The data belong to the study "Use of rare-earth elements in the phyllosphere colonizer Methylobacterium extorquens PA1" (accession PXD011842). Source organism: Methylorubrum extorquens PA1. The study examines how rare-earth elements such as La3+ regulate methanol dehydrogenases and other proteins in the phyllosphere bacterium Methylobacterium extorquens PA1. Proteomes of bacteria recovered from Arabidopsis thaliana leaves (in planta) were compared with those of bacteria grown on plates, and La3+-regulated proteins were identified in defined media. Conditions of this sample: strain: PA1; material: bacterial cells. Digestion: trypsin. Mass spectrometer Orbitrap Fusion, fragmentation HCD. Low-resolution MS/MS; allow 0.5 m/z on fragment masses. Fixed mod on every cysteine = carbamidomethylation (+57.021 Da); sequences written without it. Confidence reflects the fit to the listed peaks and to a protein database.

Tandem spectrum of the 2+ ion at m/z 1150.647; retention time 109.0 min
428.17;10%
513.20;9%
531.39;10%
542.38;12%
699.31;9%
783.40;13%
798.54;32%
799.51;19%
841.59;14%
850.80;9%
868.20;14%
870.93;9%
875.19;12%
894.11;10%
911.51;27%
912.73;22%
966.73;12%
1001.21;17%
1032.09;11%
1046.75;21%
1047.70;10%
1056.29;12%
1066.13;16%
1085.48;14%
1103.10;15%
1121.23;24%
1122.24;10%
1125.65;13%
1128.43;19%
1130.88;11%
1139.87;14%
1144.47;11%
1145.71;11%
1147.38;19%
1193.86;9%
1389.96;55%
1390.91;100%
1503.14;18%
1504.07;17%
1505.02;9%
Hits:
  SPADCPAVIPVFPLPGALLLPR (prob. 90%)
Share of listed intensity explained: 34%
Cleavages seen: 6 of 21
Source protein: LON peptidase substrate-binding domain-containing protein (BK022_18675, A0A1S1P367)
Assignments: y10 at 1046.75, y11 at 1193.86, y13 at 1389.96, y14 at 1503.14, b5 at 531.39, b7 at 699.31, b8 at 798.54, b9 at 911.51, b5-H2O at 513.20, b8 13C at 799.51, y10 13C at 1047.70, y14 13C at 1504.07